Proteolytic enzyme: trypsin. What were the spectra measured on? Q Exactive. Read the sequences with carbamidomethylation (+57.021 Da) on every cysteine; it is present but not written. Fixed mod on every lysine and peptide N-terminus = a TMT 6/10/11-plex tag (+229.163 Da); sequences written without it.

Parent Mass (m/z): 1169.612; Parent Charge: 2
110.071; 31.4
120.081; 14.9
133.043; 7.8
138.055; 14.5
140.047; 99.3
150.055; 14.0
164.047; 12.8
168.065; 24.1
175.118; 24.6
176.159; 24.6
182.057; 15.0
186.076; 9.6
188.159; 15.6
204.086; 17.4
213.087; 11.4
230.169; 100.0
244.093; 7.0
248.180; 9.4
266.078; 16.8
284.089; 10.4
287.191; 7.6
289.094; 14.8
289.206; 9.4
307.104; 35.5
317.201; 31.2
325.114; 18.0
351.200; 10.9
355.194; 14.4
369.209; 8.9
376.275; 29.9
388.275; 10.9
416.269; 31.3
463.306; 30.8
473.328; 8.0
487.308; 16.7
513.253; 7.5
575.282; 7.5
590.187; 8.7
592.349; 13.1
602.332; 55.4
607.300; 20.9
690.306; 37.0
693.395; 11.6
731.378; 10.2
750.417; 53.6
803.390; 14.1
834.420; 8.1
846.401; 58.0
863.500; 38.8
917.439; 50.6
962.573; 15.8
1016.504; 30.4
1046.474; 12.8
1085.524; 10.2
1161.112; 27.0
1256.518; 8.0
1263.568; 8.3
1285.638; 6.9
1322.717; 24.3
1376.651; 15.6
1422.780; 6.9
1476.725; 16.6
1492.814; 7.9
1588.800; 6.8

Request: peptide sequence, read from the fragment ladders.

The precursor, m/z 1169.612 with charge state 2+, has neutral mass 2337.209 Da.

Starting from water plus a proton (19.018), the y series reads from the C-terminus:
y1 376.275: +357.257 = K(+229.16)
y2 463.306: +87.031 = S
y3 592.349: +129.043 = E
y4 693.395: +101.046 = T
y5 750.417: +57.022 = G
y6 863.500: +113.083 = L/I
y7 962.573: +99.073 = V
y ion 1322.717: +360.144 = unidentified residues
y ion 1492.814: +170.097 = a mass that would fit A + V, or G + L/I
From: last y ion; to: whole peptide (MH+); difference: 845.40 = unidentified residues

Series: b; read from: N-terminus; start: a proton (1.007):
b1 317.201: +316.194 = S with the terminal +229.16
b2 416.269: +99.068 = V
b3 487.308: +71.039 = A
b4 602.332: +115.024 = D
b5 731.378: +129.046 = E
b6 846.401: +115.023 = D
b7 917.439: +71.038 = A
b8 1016.504: +99.065 = V
b10 1263.568: +247.064 = a mass that would fit C(+57.02) + S
b11 1376.651: +113.083 = L/I
b13 1588.800: +212.149 = a mass that would fit L/I + V

Putting the steps together: SVADEDAV<247.064>LVLGTESK. This is not a full sequence. Each L may be isoleucine.

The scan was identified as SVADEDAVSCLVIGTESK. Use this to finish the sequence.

Gap 247.064 -> SC(cam) (247.063)
Whole peptide: calculated 2337.214 Da, measured 2337.209.

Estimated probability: 0.99
Peaks accounted for: y1 (376.275), y2 (463.306), y3 (592.349), y4 (693.395), y5 (750.417), y6 (863.500), y7 (962.573), y10 (1322.717), y12 (1492.814), b1 (317.201), b2 (416.269), b3 (487.308), b4 (602.332), b5 (731.378), b6 (846.401), b7 (917.439), b8 (1016.504), b10 (1263.568), b11 (1376.651), b13 (1588.800), b9-H2O (1085.524), a1 (289.206), a2 (388.275), imm. C(cam) (133.043), intact tag (230.169)